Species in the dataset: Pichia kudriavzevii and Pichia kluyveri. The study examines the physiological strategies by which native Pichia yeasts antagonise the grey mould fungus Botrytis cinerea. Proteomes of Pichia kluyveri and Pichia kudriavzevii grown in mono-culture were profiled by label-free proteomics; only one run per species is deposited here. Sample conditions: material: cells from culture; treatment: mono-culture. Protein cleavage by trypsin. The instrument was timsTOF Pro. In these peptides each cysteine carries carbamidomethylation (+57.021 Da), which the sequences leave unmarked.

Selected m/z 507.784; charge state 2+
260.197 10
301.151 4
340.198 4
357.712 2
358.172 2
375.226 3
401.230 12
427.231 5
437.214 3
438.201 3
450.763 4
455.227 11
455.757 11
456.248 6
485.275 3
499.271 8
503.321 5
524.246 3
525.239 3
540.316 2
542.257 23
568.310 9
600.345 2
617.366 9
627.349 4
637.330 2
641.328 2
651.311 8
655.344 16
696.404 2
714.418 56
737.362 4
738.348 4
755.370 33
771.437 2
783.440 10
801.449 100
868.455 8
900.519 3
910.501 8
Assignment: NVSPNKDIK, 99%
Calculated monoisotopic mass: 1013.5506 Da; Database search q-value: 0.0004
Fragment ions: [(260.197, "y2"), (375.226, "y3"), (503.321, "y4"), (617.366, "y5"), (714.418, "y6"), (357.712, "y6(2+)"), (801.449, "y7"), (401.230, "y7(2+)"), (900.519, "y8"), (450.763, "y8(2+)"), (301.151, "b3"), (755.370, "b7"), (868.455, "b8"), (696.404, "y6-18"), (783.440, "y7-18"), (737.362, "b7-18"), (738.348, "b7-17"), (499.271, "precursor-17(2+)"), (340.198, "internal PNK"), (358.172, "internal NKD"), (427.231, "internal SPNK"), (455.227, "internal PNKD"), (568.310, "internal PNKDI")]